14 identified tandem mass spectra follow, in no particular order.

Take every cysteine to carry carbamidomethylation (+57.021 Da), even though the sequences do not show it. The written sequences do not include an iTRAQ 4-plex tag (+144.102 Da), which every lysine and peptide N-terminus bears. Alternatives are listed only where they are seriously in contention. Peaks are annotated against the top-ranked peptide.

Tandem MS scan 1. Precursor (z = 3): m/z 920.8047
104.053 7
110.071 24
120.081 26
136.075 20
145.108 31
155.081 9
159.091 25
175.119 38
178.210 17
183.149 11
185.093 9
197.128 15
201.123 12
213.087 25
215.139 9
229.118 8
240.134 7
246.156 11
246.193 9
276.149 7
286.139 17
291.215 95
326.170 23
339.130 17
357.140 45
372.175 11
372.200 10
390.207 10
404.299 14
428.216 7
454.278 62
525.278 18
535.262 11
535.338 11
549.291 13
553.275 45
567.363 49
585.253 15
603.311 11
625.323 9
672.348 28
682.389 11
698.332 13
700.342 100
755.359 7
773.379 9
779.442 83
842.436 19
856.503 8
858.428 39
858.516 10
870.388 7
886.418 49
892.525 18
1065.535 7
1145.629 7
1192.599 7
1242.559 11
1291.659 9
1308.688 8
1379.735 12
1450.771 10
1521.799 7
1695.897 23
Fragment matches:
291.215: y1 +K
454.278: y2 +Y
567.363: y3 +I
682.389: y4 +D
779.442: y5 +P
892.525: y6 +L
390.207: b3 +SGT
553.275: b4 +Y
700.342: b5 +F
886.418: b6 +W
1242.559: b10
372.200: b3-18
535.262: b4-18
525.278: a4
672.348: a5
858.428: a6
155.081: PG internal
185.093: PD-28 internal
201.123: VE-28 internal
213.087: PD internal
229.118: VE internal
286.139: IDG internal
326.170: LPD internal
357.140: PGSD internal
585.253: PGSDVE internal
120.081: immonium F
136.075: immonium Y
159.091: immonium W
145.108: intact tag
Sequence: SGTYFWPGSDVEIDGILPDIYK (99%)
Modifications: only the fixed ones
Formula: C124[13C]6H190N26[15N]2O38
Mass error: -0.5 ppm
Backbone bonds with an ion: 11 of 21
Measured neutral mass: 2759.392 Da

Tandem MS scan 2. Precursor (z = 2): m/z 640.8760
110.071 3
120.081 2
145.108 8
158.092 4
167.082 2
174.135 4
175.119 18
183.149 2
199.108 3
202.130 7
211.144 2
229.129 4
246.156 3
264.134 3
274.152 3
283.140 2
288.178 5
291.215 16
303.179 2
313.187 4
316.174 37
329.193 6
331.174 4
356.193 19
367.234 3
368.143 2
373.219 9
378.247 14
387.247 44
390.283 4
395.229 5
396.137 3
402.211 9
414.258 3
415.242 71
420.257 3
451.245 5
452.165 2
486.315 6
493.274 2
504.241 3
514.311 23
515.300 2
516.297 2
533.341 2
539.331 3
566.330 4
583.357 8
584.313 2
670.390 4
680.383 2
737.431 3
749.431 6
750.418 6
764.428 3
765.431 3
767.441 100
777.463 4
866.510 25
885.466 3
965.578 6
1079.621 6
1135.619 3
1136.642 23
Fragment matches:
175.119: y1 +R
373.219: y3 +PT
583.357: y5 +PL
670.390: y6 +S
767.441: y7 +P
866.510: y8 +V
965.578: y9 +V
1079.621: y10 +N
202.130: b1 +G
316.174: b2 +N
415.242: b3 +V
514.311: b4 +V
158.092: y1-17
356.193: y3-17
566.330: y5-17
749.431: y7-18
750.418: y7-17
680.383: b6-18
174.135: a1
288.178: a2
387.247: a3
486.315: a4
183.149: PL-28 internal
199.108: PT internal
211.144: PL internal
313.187: NVV internal
395.229: PSPL internal
145.108: intact tag
Sequence: GNVVPSPLPTR (99%)
Modifications: only the fixed ones
Formula: C54[13C]3H97N16[15N]O16
Mass error: +0.3 ppm
Backbone bonds with an ion: 8 of 10
Measured neutral mass: 1279.737 Da

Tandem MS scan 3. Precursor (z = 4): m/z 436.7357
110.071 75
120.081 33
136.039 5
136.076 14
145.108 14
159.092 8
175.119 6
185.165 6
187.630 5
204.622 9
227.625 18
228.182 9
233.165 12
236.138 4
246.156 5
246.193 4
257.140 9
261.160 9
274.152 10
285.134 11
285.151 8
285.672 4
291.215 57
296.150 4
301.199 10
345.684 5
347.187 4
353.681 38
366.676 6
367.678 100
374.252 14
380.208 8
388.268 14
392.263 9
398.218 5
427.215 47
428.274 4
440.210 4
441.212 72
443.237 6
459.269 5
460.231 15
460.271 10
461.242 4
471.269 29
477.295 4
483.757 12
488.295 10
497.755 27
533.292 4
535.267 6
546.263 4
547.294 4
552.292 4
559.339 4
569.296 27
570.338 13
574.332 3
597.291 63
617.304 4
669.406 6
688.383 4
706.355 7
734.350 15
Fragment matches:
291.215: y1 +K
552.292: y3 +NM[Oxidation]
274.152: b1 +E
460.231: b2 +W
597.291: b3 +H
734.350: b4 +H
367.678: b4^2
441.212: b5^2 +F
497.755: b6^2 +L
547.294: b7^2 +V
398.218: b8^3 +V
374.252: y2-64
488.295: y3-64
535.267: y3-17
246.156: a1
569.296: a3
706.355: a4
233.165: FL-28 internal
257.140: HF-28 internal
261.160: FL internal
285.134: HF internal
110.071: immonium H
120.081: immonium F
159.092: immonium W
145.108: intact tag
Sequence: EWHHFLVVNM[Oxidation]K (99%)
Modifications: oxidation on M10
Formula: C76[13C]6H122N20[15N]2O18S
Mass error: -1.9 ppm
Backbone bonds with an ion: 9 of 10
Measured neutral mass: 1742.914 Da

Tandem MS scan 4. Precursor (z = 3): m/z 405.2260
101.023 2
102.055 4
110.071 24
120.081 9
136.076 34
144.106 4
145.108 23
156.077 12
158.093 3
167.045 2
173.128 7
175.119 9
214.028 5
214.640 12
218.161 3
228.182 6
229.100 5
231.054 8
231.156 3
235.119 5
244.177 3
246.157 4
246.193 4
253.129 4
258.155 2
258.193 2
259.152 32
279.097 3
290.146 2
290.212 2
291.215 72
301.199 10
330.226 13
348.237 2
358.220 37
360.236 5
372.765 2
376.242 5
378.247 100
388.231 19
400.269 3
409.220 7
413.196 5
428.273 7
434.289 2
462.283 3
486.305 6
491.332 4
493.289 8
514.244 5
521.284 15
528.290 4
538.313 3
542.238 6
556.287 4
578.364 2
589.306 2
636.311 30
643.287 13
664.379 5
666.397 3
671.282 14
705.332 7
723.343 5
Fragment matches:
291.215: y1 +K
378.247: y2 +S
491.332: y3 +I
578.364: y4 +S
259.152: b1 +N
358.220: b2 +V
521.284: b3 +Y
636.311: b4 +D
723.343: b5 +S
360.236: y2-18
705.332: b5-18
231.156: a1
330.226: a2
493.289: a3
279.097: YD internal
136.076: immonium Y
145.108: intact tag
Sequence: NVYDSISK (99%)
Modifications: only the fixed ones
Formula: C48[13C]6H88N12[15N]2O17
Mass error: -2.6 ppm
Backbone bonds with an ion: 7 of 7
Measured neutral mass: 1212.656 Da

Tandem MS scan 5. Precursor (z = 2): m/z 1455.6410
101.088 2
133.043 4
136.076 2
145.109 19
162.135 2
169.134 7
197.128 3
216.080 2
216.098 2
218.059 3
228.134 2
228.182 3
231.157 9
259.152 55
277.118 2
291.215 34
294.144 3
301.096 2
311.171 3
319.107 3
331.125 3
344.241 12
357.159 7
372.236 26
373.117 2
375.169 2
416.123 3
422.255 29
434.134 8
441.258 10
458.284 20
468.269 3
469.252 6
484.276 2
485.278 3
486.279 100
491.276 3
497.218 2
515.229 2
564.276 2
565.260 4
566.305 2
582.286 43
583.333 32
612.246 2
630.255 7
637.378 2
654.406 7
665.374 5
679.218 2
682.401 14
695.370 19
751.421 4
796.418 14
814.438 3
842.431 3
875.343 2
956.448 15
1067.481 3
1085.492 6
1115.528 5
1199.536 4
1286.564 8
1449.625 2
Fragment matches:
291.215: y1 +K
422.255: y2 +M
582.286: y3 +C
695.370: y4 +L
796.418: y5 +T
956.448: y6 +C
1085.492: y7 +E
1199.536: y8 +N
1286.564: y9 +S
1449.625: y10 +Y
259.152: b1 +N
372.236: b2 +L
486.279: b3 +N
583.333: b4 +P
682.401: b5 +V
842.431: b6 +C
1115.528: b9 +GTD
564.276: y3-18
565.260: y3-17
1067.481: y7-18
468.269: b3-18
469.252: b3-17
566.305: b4-17
665.374: b5-17
231.157: a1
344.241: a2
458.284: a3
654.406: a5
814.438: a6
169.134: PV-28 internal
197.128: PV internal
216.098: NT internal
218.059: CG internal
228.134: LN internal
301.096: CGT-18 internal
311.171: NPV internal
319.107: CGT internal
331.125: SNE internal
357.159: PVC internal
375.169: CTL internal
434.134: CGTD internal
515.229: PVCGT internal
630.255: PVCGTD internal
133.043: immonium C(cam)
136.076: immonium Y
145.109: intact tag
Sequence: NLNPVCGTDMNTYSNECTLCMK (99%)
Modifications: only the fixed ones
Formula: C112[13C]6H192N32[15N]2O41S5
Mass error: -1.9 ppm
Backbone bonds with an ion: 17 of 21
Measured neutral mass: 2909.267 Da

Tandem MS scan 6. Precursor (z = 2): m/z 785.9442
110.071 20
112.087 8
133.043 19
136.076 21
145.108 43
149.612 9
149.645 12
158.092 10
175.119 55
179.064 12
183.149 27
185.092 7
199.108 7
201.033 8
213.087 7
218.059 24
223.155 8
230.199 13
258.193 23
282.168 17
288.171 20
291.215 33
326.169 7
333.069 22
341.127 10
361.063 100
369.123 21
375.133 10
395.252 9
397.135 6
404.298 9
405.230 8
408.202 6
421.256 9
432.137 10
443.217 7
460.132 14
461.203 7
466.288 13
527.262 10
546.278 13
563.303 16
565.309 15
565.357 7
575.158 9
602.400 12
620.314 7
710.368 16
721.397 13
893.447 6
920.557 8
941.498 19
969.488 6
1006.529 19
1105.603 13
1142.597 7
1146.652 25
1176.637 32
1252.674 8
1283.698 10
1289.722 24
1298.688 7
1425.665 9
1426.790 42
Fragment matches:
175.119: y1 +R
565.309: y5
893.447: y8 +QAE
1006.529: y9 +L
1105.603: y10 +V
1176.637: y11 +A
1289.722: y12 +I
282.168: b1 +H
395.252: b2 +I
466.288: b3 +A
565.357: b4 +V
158.092: y1-17
110.071: immonium H
112.087: immonium R-17
136.076: immonium Y
145.108: intact tag
Sequence: HIAVLQAEVYGAR (99%)
Modifications: only the fixed ones
Formula: C68[13C]3H115N20[15N]O19
Mass error: -0.7 ppm
Backbone bonds with an ion: 7 of 12
Measured neutral mass: 1569.874 Da

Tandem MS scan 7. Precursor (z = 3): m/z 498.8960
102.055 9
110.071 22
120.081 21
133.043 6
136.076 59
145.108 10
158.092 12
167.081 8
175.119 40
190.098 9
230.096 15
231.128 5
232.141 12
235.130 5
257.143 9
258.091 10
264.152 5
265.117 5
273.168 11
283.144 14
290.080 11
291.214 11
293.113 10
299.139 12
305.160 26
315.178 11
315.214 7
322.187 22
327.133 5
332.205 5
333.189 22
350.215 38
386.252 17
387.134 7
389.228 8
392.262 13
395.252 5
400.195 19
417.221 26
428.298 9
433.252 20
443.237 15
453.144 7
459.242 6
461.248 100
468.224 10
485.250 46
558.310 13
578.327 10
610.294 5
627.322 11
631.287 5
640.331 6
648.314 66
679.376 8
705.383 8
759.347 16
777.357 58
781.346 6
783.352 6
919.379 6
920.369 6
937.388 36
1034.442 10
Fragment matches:
175.119: y1 +R
322.187: y2 +F
485.250: y3 +Y
648.314: y4 +Y
777.357: y5 +E
937.388: y6 +C
1034.442: y7 +P
232.141: b1 +S
333.189: b2 +T
461.248: b3 +Q
158.092: y1-17
305.160: y2-17
468.224: y3-17
631.287: y4-17
759.347: y5-18
919.379: y6-18
920.369: y6-17
315.178: b2-18
443.237: b3-18
433.252: a3
230.096: PC-28 internal
258.091: PC internal
265.117: EY-28 internal
290.080: CE internal
293.113: EY internal
299.139: YY-28 internal
327.133: YY internal
387.134: PCE internal
453.144: CEY internal
102.055: immonium E
120.081: immonium F
133.043: immonium C(cam)
136.076: immonium Y
145.108: intact tag
Sequence: STQPCEYYFR (99%)
Modifications: only the fixed ones
Formula: C64[13C]3H95N16[15N]O20S
Mass error: -4.6 ppm
Backbone bonds with an ion: 9 of 9
Measured neutral mass: 1493.666 Da

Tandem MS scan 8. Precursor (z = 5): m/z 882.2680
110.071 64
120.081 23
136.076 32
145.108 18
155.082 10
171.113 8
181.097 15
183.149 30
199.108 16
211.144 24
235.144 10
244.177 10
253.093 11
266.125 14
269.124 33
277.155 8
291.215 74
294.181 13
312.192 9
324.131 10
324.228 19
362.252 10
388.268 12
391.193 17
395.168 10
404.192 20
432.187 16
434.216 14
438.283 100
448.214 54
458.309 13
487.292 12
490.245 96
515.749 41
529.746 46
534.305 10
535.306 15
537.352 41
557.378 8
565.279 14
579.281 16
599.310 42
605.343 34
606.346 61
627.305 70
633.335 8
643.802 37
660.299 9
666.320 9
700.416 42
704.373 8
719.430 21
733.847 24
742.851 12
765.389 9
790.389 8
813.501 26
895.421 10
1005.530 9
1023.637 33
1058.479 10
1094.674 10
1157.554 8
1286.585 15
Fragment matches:
291.215: y1 +K
438.283: y2 +F
537.352: y3 +V
700.416: y4 +Y
813.501: y5 +L
1023.637: y7 +PI
1094.674: y8 +A
244.177: b1 +V
490.245: b3 +MD
627.305: b4 +H
391.193: b6^2 +PG
895.421: b7 +N
448.214: b7^2
1058.479: b8 +Y
529.746: b8^2
1157.554: b9 +V
579.281: b9^2
1286.585: b10 +E
643.802: b10^2
742.851: b12^2 +PT
733.847: b12-18^2
790.389: b13-18^2
599.310: a4
155.082: PG internal
171.113: GL internal
181.097: PT-18 internal
183.149: PI-28 internal
199.108: PT internal
211.144: PI internal
253.093: DH internal
266.125: HQ internal
269.124: PGN internal
277.155: LY internal
294.181: PTI-18 internal
312.192: PTI internal
324.131: AHD internal
324.228: PIL internal
395.168: HQE internal
432.187: PGNY internal
487.292: PILY internal
660.299: PGNYVE internal
704.373: PIVHQE internal
110.071: immonium H
120.081: immonium F
136.076: immonium Y
145.108: intact tag
Sequence: VMDHPGNYVEPTIVTGLAHDAPIVHQETFAPILYVFK (90%)
Modifications: only the fixed ones
Formula: C200[13C]6H312N48[15N]2O55S
Mass error: +0.4 ppm
Backbone bonds with an ion: 16 of 36
Measured neutral mass: 4406.304 Da

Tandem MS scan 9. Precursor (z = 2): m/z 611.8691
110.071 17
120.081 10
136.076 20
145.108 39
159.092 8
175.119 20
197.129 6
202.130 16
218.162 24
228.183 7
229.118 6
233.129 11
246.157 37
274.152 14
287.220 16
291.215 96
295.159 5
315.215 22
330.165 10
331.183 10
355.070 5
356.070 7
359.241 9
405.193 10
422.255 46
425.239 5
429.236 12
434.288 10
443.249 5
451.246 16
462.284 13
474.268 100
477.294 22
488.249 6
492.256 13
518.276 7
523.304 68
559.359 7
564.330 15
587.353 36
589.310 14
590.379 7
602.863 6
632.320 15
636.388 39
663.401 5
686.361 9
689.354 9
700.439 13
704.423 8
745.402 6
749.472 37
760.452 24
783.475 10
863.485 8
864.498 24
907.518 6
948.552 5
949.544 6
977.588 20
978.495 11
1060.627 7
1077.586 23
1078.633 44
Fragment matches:
291.215: y1 +K
422.255: y2 +M
523.304: y3 +T
636.388: y4 +L
749.472: y5 +L
864.498: y6 +D
977.588: y7 +L
246.157: b1 +T
359.241: b2 +L
474.268: b3 +D
587.353: b4 +L
700.439: b5 +L
783.475: b6-18
218.162: a1
559.359: a4
602.863: precursor-18^2
229.118: LD internal
443.249: DLLT internal
145.108: intact tag
Sequence: TLDLLTMK (99%)
Modifications: only the fixed ones
Formula: C49[13C]6H99N11[15N]2O15S
Mass error: -0.8 ppm
Backbone bonds with an ion: 7 of 7
Measured neutral mass: 1221.724 Da

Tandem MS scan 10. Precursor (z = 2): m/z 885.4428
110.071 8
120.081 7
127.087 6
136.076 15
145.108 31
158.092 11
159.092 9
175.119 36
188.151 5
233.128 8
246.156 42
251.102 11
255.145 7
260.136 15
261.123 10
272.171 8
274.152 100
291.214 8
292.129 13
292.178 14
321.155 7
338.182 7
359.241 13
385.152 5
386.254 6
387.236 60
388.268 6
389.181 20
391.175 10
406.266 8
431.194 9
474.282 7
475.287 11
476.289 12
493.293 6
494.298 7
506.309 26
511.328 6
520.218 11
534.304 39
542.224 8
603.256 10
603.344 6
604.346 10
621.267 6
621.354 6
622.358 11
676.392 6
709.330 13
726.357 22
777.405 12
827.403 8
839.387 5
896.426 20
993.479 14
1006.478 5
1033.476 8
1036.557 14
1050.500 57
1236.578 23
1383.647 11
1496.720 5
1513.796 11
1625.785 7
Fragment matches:
175.119: y1 +R
272.171: y2 +P
1036.557: y9
260.136: b1 +D
391.175: b2 +M
520.218: b3 +E
621.267: b4 +T
158.092: y1-17
255.145: y2-17
603.256: b4-18
120.081: immonium F
136.076: immonium Y
145.108: intact tag
Sequence: DMETIGFAVYQVPR (90%)
Modifications: only the fixed ones
Formula: C77[13C]3H124N19[15N]O23S
Mass error: -13.0 ppm
Backbone bonds with an ion: 7 of 13
Measured neutral mass: 1768.871 Da

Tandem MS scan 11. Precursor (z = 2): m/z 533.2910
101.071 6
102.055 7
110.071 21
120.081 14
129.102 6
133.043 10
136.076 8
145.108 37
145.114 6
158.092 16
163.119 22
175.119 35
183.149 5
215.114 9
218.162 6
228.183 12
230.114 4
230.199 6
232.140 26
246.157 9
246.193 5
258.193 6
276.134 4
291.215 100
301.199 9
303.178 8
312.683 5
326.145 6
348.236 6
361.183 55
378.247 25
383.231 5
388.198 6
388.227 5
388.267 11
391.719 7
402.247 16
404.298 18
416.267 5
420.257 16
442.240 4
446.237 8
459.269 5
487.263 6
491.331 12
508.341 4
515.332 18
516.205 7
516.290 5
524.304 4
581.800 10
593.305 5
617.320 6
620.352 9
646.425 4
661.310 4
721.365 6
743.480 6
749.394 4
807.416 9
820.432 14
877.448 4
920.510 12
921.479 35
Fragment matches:
175.119: y1 +R
620.352: y5
749.394: y6 +E
246.157: b1 +T
446.237: b3 +AE
593.305: b4 +F
721.365: b5 +Q
820.432: b6 +V
158.092: y1-17
218.162: a1
101.071: immonium Q
102.055: immonium E
120.081: immonium F
145.108: intact tag
Sequence: TAEFQVAR (99%)
Modifications: only the fixed ones
Formula: C44[13C]3H76N13[15N]O14
Mass error: -5.8 ppm
Backbone bonds with an ion: 7 of 7
Measured neutral mass: 1064.567 Da

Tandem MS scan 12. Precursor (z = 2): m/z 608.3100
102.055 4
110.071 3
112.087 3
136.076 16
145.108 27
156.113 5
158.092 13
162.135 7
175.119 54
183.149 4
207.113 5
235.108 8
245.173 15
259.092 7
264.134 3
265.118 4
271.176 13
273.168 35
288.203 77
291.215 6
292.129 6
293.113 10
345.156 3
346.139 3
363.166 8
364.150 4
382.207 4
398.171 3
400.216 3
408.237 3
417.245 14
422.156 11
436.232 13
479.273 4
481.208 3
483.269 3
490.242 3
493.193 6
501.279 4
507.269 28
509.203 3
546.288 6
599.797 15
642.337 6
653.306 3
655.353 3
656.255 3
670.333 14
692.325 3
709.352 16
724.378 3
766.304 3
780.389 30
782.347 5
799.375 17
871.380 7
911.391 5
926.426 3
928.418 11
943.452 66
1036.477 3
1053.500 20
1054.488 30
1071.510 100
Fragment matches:
175.119: y1 +R
288.203: y2 +I
417.245: y3 +E
546.288: y4 +E
709.352: y5 +Y
780.389: y6 +A
943.452: y7 +Y
273.168: b1 +Q
436.232: b2 +Y
507.269: b3 +A
670.333: b4 +Y
799.375: b5 +E
928.418: b6 +E
158.092: y1-17
271.176: y2-17
400.216: y3-17
692.325: y5-17
926.426: y7-17
490.242: b3-17
653.306: b4-17
782.347: b5-17
911.391: b6-17
245.173: a1
408.237: a2
479.273: a3
642.337: a4
599.797: precursor-17^2
207.113: YA-28 internal
235.108: YA internal
259.092: EE internal
265.118: YE-28 internal
293.113: YE internal
346.139: AYE-18 internal
364.150: AYE internal
398.171: YAY internal
422.156: YEE internal
493.193: AYEE internal
102.055: immonium E
112.087: immonium R-17
136.076: immonium Y
145.108: intact tag
Sequence: QYAYEEIR (99%)
Modifications: only the fixed ones
Formula: C52[13C]3H82N13[15N]O17
Mass error: +0.1 ppm
Backbone bonds with an ion: 7 of 7
Measured neutral mass: 1214.605 Da

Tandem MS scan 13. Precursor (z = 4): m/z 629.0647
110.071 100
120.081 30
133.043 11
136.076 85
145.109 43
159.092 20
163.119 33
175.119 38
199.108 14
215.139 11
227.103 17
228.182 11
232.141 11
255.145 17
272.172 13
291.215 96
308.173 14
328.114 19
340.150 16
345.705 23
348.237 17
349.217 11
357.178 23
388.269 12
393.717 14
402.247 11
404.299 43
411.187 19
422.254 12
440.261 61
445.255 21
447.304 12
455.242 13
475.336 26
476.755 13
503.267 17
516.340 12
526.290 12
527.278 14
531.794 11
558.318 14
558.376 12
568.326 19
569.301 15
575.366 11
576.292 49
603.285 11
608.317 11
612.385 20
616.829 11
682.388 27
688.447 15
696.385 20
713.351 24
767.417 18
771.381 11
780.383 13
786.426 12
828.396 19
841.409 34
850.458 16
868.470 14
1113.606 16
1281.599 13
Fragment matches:
175.119: y1 +R
232.141: y2 +G
445.255: y4 +NV
576.292: y5 +M
713.351: y6 +H
357.178: y6^2
841.409: y8 +GA
1281.599: y12
308.173: b1 +Y
455.242: b2 +F
568.326: b3 +L
696.385: b4 +Q
767.417: b5 +A
868.470: b6 +T
503.267: b7^2 +H
616.829: b9^2 +VQ
780.383: b12^2 +PDD
850.458: b6-18
608.317: b9-17^2
771.381: b12-18^2
328.114: PDD internal
110.071: immonium H
120.081: immonium F
136.076: immonium Y
145.109: intact tag
Sequence: YFLQATHVQPDDIGAHMNVGR (99%)
Modifications: only the fixed ones
Formula: C108[13C]3H169N32[15N]O32S
Mass error: -4.2 ppm
Backbone bonds with an ion: 15 of 20
Measured neutral mass: 2512.230 Da

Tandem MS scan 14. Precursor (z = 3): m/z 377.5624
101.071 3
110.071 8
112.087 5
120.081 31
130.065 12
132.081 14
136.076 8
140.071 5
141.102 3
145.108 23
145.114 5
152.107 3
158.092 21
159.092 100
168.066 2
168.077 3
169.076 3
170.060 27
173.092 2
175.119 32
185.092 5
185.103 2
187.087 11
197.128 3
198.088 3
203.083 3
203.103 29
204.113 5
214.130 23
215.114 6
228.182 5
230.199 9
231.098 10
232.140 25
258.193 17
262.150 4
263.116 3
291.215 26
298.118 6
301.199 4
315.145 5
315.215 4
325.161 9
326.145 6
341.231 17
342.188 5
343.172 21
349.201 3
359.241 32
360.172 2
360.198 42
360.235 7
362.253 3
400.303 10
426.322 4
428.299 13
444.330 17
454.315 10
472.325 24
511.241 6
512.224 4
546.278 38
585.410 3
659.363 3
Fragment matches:
175.119: y1 +R
232.140: y2 +G
360.198: y3 +Q
546.278: y4 +W
659.363: y5 +L
258.193: b1 +L
359.241: b2 +T
472.325: b3 +L
585.410: b4 +L
158.092: y1-17
214.130: y2-18
215.114: y2-17
342.188: y3-18
343.172: y3-17
341.231: b2-18
454.315: b3-18
230.199: a1
444.330: a3
315.145: WQ internal
101.071: immonium Q
112.087: immonium R-17
159.092: immonium W
145.108: intact tag
Sequence: LTLLWQGR (90%)
Modifications: only the fixed ones
Formula: C50[13C]3H87N14[15N]O12
Mass error: -6.7 ppm
Backbone bonds with an ion: 7 of 7
Measured neutral mass: 1129.665 Da

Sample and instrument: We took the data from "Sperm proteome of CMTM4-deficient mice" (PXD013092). The sample material stems from Mus musculus. Experimental condition: material: sperm; itraq mix: Cmtm4 knockout and wild type. Enzyme: trypsin. Tandem mass spectra were obtained on Q Exactive.